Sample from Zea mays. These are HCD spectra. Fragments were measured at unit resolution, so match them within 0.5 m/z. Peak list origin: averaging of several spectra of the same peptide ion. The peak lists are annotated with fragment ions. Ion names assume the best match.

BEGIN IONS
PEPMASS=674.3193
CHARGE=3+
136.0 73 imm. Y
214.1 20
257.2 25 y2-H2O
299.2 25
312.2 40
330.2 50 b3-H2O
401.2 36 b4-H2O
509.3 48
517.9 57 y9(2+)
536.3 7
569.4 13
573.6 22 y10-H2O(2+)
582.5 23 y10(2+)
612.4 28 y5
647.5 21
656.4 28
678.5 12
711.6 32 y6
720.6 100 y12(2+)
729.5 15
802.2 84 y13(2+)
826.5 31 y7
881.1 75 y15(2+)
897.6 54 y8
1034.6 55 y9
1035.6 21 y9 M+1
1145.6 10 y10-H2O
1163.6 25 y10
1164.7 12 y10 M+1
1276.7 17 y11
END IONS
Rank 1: EMSAYYLEHADVSHIQK
Estimated probability: 99%
Mods: none | Elemental formula: C89H133N23O29S | Calculated mass: 2019.9360 Da | Cleavages seen: 10 of 16 | Order not shown by the fragments: E1-M2, S3-A4, S13-K17